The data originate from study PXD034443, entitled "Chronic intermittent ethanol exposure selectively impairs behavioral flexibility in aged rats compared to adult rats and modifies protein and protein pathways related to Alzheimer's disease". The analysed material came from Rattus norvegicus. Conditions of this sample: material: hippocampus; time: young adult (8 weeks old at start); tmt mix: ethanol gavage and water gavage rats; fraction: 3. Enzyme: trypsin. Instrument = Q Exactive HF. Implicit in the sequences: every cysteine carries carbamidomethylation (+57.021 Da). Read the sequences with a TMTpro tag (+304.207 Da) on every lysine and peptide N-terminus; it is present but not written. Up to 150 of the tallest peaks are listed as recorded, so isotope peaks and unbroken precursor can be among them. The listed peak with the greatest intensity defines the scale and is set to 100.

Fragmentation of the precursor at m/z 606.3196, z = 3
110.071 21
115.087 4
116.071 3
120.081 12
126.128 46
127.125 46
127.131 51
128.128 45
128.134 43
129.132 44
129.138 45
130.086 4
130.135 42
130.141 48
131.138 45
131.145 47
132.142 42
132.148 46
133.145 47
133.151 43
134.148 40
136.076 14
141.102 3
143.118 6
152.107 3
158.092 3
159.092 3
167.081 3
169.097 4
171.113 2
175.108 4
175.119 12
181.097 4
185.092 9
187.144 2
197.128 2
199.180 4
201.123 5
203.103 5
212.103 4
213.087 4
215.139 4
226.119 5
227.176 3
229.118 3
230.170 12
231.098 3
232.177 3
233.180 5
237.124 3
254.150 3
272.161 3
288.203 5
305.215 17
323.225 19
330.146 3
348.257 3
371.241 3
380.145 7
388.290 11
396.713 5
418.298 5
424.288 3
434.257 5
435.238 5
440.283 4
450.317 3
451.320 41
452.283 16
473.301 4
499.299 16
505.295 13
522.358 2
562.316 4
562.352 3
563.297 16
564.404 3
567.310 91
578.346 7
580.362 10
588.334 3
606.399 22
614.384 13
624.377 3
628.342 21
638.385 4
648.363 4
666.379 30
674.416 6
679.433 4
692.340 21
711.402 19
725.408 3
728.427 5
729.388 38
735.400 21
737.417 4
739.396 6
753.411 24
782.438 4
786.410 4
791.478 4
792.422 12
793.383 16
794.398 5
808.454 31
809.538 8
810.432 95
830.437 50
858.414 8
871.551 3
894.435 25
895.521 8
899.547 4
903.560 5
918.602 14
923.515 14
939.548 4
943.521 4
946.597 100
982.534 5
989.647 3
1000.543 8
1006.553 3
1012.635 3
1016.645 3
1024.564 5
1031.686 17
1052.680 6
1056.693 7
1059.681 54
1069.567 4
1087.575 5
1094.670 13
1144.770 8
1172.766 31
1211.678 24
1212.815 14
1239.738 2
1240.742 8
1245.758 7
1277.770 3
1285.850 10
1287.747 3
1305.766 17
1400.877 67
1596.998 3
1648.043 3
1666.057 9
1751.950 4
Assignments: 810.432 -> b5; 567.310 -> b2; 127.131 -> reporter; 830.437 -> y7-CH4SO; 130.141 -> reporter; 131.145 -> reporter; 133.145 -> reporter; 127.125 -> reporter; 132.148 -> reporter; 126.128 -> reporter; 128.128 -> reporter; 131.138 -> reporter; 129.138 -> reporter; 129.132 -> reporter; 133.151 -> reporter; 128.134 -> reporter; 132.142 -> reporter; 130.135 -> reporter; 134.148 -> reporter; 729.388 -> y6-CH4SO; 666.379 -> b3; 894.435 -> y7; 753.411 -> b4; 628.342 -> y5-CH4SO; 692.340 -> y5; 735.400 -> b4-H2O; 305.215 -> cleaved tag; 452.283 -> b1; 563.297 -> y4; 793.383 -> y6; 499.299 -> y4-CH4SO; 923.515 -> b6; 120.081 -> immonium F; 792.422 -> b5-H2O; 175.119 -> y1; 1000.543 -> y9-CH4SO; 895.521 -> a6; 1024.564 -> b7; 435.238 -> y3; 288.203 -> y2; 1087.575 -> y10-CH4SO; 782.438 -> a5; 943.521 -> y8-CH4SO; 648.363 -> b3-H2O; 638.385 -> a3; 1006.553 -> b7-H2O; 424.288 -> a1; 371.241 -> y3-CH4SO; 272.161 -> internal-GLT; 254.150 -> internal-GLT-H2O; 158.092 -> y1-NH3
Best match: FDVSGLTTEQM(ox)LR (secure, 99%)
Calculated monoisotopic mass: 1815.9361 Da; Bond coverage: 12 of 12; Precursor neutral mass: 1815.937 Da